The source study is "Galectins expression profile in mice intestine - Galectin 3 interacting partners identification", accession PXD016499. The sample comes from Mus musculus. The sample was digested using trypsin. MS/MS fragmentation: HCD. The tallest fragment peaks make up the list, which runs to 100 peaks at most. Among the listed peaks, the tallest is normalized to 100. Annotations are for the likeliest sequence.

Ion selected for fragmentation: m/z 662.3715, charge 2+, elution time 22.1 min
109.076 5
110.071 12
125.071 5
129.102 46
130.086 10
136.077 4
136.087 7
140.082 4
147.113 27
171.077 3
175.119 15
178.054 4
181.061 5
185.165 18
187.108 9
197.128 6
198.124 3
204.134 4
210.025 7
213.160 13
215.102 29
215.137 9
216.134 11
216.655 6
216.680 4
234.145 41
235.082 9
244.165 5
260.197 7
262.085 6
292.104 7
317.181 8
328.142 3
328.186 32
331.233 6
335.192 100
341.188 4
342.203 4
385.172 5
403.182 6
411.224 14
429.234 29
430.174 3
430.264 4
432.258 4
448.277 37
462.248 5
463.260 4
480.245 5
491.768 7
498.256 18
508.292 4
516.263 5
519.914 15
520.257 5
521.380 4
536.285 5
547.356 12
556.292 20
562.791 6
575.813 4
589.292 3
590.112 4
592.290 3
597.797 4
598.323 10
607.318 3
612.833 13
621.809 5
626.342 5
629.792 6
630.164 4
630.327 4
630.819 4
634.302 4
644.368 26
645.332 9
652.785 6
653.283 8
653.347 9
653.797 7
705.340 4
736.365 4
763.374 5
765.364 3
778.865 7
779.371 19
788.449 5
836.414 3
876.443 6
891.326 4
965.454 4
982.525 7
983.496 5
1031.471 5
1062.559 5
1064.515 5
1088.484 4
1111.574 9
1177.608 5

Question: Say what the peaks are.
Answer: 129.10 = y1-H2O; 147.11 = y1; 556.29 = y10++; 185.17 = a2; 213.16 = b2; 612.83 = y11++; 110.07 = immonium H; 130.09 = y1-NH3; 1111.57 = y10; 260.20 = y2; 491.77 = y9++; 982.53 = y9; 331.23 = y3; 1177.61 = b11; 788.45 = y7; 536.29 = b5; 342.20 = b3; 736.37 = b7; 463.26 = y8++; 607.32 = b6

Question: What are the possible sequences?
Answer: VLEGHAEKEALK
Match probability: 0.90
Next best: none in contention

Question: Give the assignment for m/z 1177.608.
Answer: m/z 1177.608 is labelled b11, which refers to the first 11 residues (VLEGHAEKEAL), charge 1+.

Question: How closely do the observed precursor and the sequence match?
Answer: The calculated m/z equals 662.3670; accordingly, the error equals +6.8 ppm.

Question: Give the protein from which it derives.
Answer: Lupus La protein homolog (Ssb, P32067), residues 304 to 315.

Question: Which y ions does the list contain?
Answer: y1, y2, y3, y7, y8, y9, y10 and y11.